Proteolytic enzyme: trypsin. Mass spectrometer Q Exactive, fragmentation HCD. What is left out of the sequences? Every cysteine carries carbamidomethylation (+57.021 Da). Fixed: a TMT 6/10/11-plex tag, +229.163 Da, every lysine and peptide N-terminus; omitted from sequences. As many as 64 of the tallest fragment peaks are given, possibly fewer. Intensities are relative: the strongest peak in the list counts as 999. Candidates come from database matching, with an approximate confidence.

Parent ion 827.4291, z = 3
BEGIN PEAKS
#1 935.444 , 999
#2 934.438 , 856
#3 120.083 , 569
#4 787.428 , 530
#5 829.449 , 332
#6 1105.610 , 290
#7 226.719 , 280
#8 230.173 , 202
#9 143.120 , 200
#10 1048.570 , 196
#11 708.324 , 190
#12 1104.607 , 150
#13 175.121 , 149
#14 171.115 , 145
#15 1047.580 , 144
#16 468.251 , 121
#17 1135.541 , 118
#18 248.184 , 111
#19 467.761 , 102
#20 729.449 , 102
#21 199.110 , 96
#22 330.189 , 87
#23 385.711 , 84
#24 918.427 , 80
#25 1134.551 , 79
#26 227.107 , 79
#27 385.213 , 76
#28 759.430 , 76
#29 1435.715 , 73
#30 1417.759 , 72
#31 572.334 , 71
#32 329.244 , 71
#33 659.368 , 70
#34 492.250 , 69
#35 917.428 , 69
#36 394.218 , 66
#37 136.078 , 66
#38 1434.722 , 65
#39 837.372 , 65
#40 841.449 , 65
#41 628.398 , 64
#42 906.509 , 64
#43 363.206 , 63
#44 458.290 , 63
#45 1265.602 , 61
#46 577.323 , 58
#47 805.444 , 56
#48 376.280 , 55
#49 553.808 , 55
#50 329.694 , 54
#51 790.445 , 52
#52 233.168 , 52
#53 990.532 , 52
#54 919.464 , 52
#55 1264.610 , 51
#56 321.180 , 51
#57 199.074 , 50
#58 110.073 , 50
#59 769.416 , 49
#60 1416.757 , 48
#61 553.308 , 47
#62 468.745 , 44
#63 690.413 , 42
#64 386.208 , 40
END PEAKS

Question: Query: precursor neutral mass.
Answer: Applying (m/z − 1.00728) × 3 yields 2479.265 Da.

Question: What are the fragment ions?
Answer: 120.083 [imm(F)] | 175.121 [y1] | 230.173 [tag ion] | 329.244 [b1] | 363.206 [y3] | 458.290 [b2] | 492.250 [y4] | 572.334 [b3] | 659.368 [b4] | 708.324 [y6] | 759.430 [a5] | 769.416 [b5-H2O] | 787.428 [b5] | 837.372 [y7] | 934.438 [y8] | 935.444 [y8 isotope] | 1047.580 [b7] | 1104.607 [b8] | 1134.551 [y10] | 1416.757 [b11-NH3] | 1417.759 [b11-NH3 isotope]

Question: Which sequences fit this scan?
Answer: VENSQFIGLESIPESEESTR (high)

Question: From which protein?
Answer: tRNA (carboxymethyluridine(34)-5-O)-methyltransferase (TRM9, Q94A09), residues 264 to 283; the same sequence is also encoded elsewhere (other genes: 1).